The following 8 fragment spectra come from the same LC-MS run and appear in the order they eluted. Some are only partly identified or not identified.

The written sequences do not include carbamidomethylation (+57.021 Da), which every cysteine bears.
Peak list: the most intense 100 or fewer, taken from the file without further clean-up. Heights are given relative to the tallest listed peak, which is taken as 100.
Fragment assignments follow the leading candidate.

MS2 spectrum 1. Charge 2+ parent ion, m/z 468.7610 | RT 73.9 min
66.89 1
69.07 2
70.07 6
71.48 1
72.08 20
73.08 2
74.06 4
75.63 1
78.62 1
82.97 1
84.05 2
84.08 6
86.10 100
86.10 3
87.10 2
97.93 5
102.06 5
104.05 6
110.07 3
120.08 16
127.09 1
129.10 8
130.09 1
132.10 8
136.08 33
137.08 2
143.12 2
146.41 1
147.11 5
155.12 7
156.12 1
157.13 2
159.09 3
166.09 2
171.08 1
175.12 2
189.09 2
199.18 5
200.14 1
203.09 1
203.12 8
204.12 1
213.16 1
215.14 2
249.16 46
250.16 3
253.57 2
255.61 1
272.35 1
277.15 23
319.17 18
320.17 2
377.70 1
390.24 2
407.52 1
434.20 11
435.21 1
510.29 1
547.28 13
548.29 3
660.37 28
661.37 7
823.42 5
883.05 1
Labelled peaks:
mz,ion
175.12,y1
319.17,y3
434.20,y4
547.28,y5
660.37,y6
823.42,y7
277.15,b2
390.24,b3
249.16,a2
86.10,Imm-L/I
136.08,Imm-Y
87.10,Imm-L/I isotope
137.08,Imm-Y isotope
250.16,a2 isotope
320.17,y3 isotope
548.29,y5 isotope
661.37,y6 isotope
Candidate: IYLLDSGR
Probability correct: 99%
Next best: none close

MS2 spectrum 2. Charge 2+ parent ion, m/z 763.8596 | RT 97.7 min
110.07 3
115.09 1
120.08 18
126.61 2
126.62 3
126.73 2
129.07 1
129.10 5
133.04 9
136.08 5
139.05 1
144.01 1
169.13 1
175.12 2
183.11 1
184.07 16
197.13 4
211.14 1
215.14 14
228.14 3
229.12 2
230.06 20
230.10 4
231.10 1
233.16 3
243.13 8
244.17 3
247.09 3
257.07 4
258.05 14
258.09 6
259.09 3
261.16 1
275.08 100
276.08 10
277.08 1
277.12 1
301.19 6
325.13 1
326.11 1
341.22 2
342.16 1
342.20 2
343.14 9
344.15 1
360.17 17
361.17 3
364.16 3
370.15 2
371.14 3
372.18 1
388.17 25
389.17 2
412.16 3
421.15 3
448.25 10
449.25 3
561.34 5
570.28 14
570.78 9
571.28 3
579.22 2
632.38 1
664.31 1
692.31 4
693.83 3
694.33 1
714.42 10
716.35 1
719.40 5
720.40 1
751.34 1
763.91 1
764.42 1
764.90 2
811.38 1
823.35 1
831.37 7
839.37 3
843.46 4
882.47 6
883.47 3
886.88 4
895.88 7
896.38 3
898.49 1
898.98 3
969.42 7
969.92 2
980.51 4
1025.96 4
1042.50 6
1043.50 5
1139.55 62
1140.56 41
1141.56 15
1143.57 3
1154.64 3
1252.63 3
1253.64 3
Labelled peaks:
mz,ion
244.17,y2
301.19,y3
448.25,y4
561.34,y5
632.38,y6
719.40,y7
882.47,y8
1042.50,y9
1139.55,y10
570.28,y10++
1252.63,y11
275.08,b2
388.17,b3
129.10,y1-H2O
257.07,b2-H2O
258.05,b2-NH3
370.15,b3-H2O
371.14,b3-NH3
133.04,a1
247.09,a2
360.17,a3
211.14,IP internal
228.14,NI internal
230.10,PC-CO internal
233.16,LF-CO internal
258.09,PC internal
261.16,LF internal
421.15,PCY internal
579.22,PCYSA internal
692.31,PCYSAL internal
120.08,Imm-F
136.08,Imm-Y
231.10,PC-CO internal isotope
276.08,b2 isotope
361.17,a3 isotope
389.17,b3 isotope
570.78,y10++ isotope
571.28,y10++ 2nd isotope
720.40,y7 isotope
883.47,y8 isotope
1043.50,y9 isotope
1140.56,y10 isotope
1141.56,y10 2nd isotope
1253.64,y11 isotope
Candidate: CNIPCYSALFGPK
Probability correct: 99%
Next best: none close

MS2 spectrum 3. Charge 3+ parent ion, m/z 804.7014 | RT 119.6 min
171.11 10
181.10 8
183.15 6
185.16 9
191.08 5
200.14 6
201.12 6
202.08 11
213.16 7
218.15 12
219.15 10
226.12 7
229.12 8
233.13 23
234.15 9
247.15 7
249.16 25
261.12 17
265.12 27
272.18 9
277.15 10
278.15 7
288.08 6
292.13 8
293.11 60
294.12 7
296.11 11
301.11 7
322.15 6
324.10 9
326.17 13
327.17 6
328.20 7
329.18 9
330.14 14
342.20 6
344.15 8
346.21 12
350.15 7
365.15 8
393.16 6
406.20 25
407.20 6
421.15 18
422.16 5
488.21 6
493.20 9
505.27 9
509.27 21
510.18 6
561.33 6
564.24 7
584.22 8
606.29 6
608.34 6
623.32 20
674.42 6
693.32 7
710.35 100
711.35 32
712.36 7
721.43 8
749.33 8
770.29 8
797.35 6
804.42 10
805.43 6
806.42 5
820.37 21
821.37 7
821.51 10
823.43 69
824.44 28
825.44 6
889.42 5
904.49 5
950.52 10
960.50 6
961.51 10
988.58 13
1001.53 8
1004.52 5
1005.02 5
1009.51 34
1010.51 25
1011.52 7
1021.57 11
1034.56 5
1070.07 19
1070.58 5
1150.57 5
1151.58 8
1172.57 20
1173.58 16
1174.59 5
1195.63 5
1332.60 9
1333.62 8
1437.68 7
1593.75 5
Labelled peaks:
mz,ion
218.15,y2
346.21,y3
509.27,y4
623.32,y5
710.35,y6
823.43,y7
1009.51,y8
1172.57,y9
1332.60,y10
293.11,b2
406.20,b3
505.27,b4
749.33,b6
820.37,b7
200.14,y2-H2O
201.12,y2-NH3
328.20,y3-H2O
329.18,y3-NH3
606.29,y5-NH3
693.32,y6-NH3
265.12,a2
185.16,IV-CO internal
202.08,SN internal
213.16,IV internal
229.12,VE internal
233.13,PY-CO internal
261.12,PY internal
292.13,YQ internal
296.11,YC-CO internal
322.15,YW-CO internal
324.10,YC internal
342.20,EIV internal
344.15,VED internal
350.15,YW internal
365.15,SNY internal
421.15,PYC internal
493.20,SNYQ internal
510.18,CYW internal
584.22,PYCY internal
294.12,b2 isotope
422.16,PYC internal isotope
711.35,y6 isotope
712.36,y6 2nd isotope
821.37,b7 isotope
824.44,y7 isotope
825.44,y7 2nd isotope
1010.51,y8 isotope
1011.52,y8 2nd isotope
1173.58,y9 isotope
1174.59,y9 2nd isotope
1333.62,y10 isotope
Candidate: YEIVEDAPYCYWISNYQAK
Probability correct: 99%
Next best: none close

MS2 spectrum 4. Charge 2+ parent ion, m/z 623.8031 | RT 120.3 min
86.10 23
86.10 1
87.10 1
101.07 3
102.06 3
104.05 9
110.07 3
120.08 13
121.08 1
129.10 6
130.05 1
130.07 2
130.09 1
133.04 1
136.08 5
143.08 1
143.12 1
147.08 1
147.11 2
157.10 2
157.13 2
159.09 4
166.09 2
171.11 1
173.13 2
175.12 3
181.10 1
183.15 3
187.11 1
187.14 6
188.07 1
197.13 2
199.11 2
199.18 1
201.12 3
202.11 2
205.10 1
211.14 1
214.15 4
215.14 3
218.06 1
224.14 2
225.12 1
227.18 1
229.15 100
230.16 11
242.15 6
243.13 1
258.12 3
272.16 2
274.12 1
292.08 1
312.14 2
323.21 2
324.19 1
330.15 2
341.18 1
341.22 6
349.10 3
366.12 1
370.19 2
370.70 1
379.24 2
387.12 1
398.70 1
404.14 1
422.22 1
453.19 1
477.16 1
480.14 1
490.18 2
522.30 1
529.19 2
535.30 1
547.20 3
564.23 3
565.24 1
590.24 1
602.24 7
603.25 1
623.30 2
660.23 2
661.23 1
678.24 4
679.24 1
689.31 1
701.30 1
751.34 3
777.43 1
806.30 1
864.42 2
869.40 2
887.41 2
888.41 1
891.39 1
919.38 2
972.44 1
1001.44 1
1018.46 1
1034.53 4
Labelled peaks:
mz,ion
229.15,y2
242.15,b2
341.22,b3
887.41,b8
1018.46,b9
211.14,y2-H2O
224.14,b2-H2O
225.12,b2-NH3
323.21,b3-H2O
324.19,b3-NH3
522.30,b5-NH3
869.40,b8-H2O
101.07,a1
214.15,a2
171.11,PT-CO internal
181.10,PT-H2O internal
197.13,VP internal
199.11,PT internal
218.06,CG internal
292.08,MC internal
312.14,PTM-H2O internal
330.15,PTM internal
349.10,MCG internal
480.14,MCGM internal
490.18,PTMC internal
547.20,PTMCG internal
678.24,PTMCGM internal
86.10,Imm-L/I
104.05,Imm-M
133.04,Imm-C(cam)
87.10,Imm-L/I isotope
230.16,y2 isotope
888.41,b8 isotope
Candidate: QLVPTMCGMPL
Probability correct: 55%
Next best: none close

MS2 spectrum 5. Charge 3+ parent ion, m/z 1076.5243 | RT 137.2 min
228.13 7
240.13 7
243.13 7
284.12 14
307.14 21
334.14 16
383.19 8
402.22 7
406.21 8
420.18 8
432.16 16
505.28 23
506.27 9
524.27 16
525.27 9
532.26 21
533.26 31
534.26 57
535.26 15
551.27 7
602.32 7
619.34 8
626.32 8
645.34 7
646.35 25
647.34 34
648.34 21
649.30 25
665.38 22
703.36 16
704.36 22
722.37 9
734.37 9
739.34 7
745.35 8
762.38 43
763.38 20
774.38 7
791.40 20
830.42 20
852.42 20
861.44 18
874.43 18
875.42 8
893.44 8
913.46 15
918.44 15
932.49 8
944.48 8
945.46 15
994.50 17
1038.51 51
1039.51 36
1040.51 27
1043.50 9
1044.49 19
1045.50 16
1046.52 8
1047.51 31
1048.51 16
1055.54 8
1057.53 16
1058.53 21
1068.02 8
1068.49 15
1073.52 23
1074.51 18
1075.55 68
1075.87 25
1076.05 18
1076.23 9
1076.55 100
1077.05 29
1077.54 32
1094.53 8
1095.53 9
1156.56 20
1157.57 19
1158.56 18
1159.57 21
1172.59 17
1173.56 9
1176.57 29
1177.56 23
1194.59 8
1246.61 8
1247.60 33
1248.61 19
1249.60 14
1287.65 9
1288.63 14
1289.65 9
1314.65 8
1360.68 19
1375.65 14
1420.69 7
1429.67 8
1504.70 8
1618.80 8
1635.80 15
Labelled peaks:
mz,ion
307.14,y2
406.21,y3
534.26,y4
649.30,y5
762.38,y6
861.44,y7
932.49,y8
1047.51,y9
1176.57,y10
1247.60,y11
1375.65,y12
1504.70,y13
1094.53,y20++
739.34,b6
852.42,b7
1038.51,b8
1420.69,b12
745.35,y6-NH3
1246.61,b10-H2O
284.12,PEG internal
383.19,PEGV internal
535.26,y4 isotope
763.38,y6 isotope
1039.51,b8 isotope
1040.51,b8 2nd isotope
1048.51,y9 isotope
1248.61,y11 isotope
1249.60,y11 2nd isotope
Candidate: LKYSSCIWPEGVSTLEQAEDAVLDQVCK picked at isotope +2
Probability correct: 99%
Next best: none close

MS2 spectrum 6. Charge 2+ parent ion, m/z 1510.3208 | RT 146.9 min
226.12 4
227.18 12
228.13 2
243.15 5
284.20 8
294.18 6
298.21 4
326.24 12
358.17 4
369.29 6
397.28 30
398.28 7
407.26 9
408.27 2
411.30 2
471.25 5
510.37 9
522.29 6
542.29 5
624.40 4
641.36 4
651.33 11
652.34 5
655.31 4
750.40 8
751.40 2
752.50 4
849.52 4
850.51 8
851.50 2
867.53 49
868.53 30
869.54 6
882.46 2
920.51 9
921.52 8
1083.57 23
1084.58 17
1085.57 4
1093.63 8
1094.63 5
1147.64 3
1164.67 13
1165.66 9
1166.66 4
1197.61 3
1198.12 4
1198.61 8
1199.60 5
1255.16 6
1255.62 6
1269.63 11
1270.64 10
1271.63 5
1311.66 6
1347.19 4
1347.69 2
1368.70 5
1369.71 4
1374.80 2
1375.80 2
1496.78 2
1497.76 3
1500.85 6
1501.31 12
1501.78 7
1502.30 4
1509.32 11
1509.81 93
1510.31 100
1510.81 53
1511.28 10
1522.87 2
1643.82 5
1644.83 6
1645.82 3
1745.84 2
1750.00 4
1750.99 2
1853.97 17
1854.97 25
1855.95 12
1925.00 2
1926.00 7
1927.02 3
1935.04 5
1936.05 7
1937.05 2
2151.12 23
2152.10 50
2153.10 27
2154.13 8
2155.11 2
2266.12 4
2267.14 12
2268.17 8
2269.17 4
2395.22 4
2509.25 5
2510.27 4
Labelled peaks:
mz,ion
294.18,y2
407.26,y3
522.29,y4
651.33,y5
750.40,y6
920.51,y8
1083.57,y9
1198.61,y10
1269.63,y11
1368.70,y12
1497.76,y13
1644.83,y14
1854.97,y16
1926.00,y17
2152.10,y19
2267.14,y20
2395.22,y21
2509.25,y22
1311.66,y23++
1347.19,y24++
227.18,b2
326.24,b3
397.28,b4
510.37,b5
624.40,b6
752.50,b7
867.53,b8
1093.63,b10
1164.67,b11
1374.80,b13
1750.00,b16
1936.05,b18
849.52,b8-H2O
850.51,b8-NH3
1147.64,b11-NH3
369.29,a4
1501.31,prec-NH3++
1509.81,prec++
228.13,IN internal
243.15,NK internal
284.20,IVA internal
358.17,NKD internal
471.25,INKD internal
398.28,b4 isotope
408.27,y3 isotope
652.34,y5 isotope
751.40,y6 isotope
868.53,b8 isotope
869.54,b8 2nd isotope
921.52,y8 isotope
1084.58,y9 isotope
1085.57,y9 2nd isotope
1199.60,y10 isotope
1270.64,y11 isotope
1347.69,y24++ isotope
1369.71,y12 isotope
1375.80,b13 isotope
1510.31,prec++ isotope
1510.81,prec++ 2nd isotope
1645.82,y14 isotope
1750.99,b16 isotope
1927.02,y17 isotope
1937.05,b18 isotope
2153.10,y19 isotope
2510.27,y22 isotope
Candidate: IIVAINKDPEAPIFQ[Deamidated]VADYGLVEDLFK picked at isotope +1
Probability correct: 85%
Next best: none close

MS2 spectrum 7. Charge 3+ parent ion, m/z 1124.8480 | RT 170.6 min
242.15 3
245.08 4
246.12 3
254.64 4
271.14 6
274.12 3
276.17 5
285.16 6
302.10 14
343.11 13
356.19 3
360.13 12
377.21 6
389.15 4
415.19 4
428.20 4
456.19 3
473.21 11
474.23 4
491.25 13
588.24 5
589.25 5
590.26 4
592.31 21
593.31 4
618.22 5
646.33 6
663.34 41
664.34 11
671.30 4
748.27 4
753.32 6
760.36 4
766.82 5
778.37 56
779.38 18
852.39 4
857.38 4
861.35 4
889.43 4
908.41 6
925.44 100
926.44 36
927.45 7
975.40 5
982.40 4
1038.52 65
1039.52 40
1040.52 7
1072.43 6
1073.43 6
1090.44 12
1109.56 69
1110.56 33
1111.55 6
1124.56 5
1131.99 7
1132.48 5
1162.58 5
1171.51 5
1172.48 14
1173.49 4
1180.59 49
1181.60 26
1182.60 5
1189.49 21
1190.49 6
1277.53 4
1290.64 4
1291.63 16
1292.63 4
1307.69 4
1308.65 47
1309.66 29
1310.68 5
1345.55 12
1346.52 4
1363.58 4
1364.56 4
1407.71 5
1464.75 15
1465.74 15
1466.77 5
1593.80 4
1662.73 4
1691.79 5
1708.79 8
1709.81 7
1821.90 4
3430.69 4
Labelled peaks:
mz,ion
276.17,y2
377.21,y3
491.25,y4
592.31,y5
663.34,y6
778.37,y7
925.44,y8
1038.52,y9
1109.56,y10
1180.59,y11
1308.65,y12
1407.71,y13
1464.75,y14
1593.80,y15
1708.79,y16
1821.90,y17
360.13,b3
473.21,b4
588.24,b5
748.27,b6
861.35,b7
975.40,b8
1090.44,b9
1189.49,b10
1363.58,b12
1662.73,b14
474.23,y4-NH3
646.33,y6-NH3
760.36,y7-H2O
908.41,y8-NH3
1162.58,y11-H2O
1290.64,y12-H2O
1291.63,y12-NH3
1691.79,y16-NH3
343.11,b3-NH3
456.19,b4-NH3
1072.43,b9-H2O
1171.51,b10-H2O
1172.48,b10-NH3
1345.55,b12-H2O
1346.52,b12-NH3
245.08,DE internal
271.14,QAA internal
274.12,CL internal
285.16,GVQ internal
302.10,DEG internal
356.19,GVQA internal
389.15,IDC internal
589.25,b5 isotope
664.34,y6 isotope
779.38,y7 isotope
926.44,y8 isotope
927.45,y8 2nd isotope
1039.52,y9 isotope
1040.52,y9 2nd isotope
1073.43,b9-H2O isotope
1110.56,y10 isotope
1111.55,y10 2nd isotope
1173.49,b10-NH3 isotope
1181.60,y11 isotope
1182.60,y11 2nd isotope
1190.49,b10 isotope
1292.63,y12-NH3 isotope
1309.66,y12 isotope
1465.74,y14 isotope
Candidate: QCAIDCLNDVSSWLDEGVQAAIFDATNTTR picked at isotope +2
Probability correct: 99%
Next best: none close

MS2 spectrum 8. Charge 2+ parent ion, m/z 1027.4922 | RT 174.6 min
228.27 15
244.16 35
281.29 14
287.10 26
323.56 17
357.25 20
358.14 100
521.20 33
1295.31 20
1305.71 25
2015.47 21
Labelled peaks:
mz,ion
244.16,y2
357.25,y3
287.10,b2
358.14,b3
521.20,b4
Candidate: [Carbamyl]-DQAYMSAVDSWMGVLLPK
Probability correct: 40%
Next best: none close

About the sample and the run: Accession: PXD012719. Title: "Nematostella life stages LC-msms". Sample species: Nematostella vectensis. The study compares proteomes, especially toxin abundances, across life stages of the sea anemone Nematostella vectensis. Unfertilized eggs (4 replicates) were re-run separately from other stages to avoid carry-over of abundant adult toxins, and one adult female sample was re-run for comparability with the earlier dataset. The digest was prepared with trypsin. The instrument in this experiment was Q Exactive; ions were fragmented by HCD.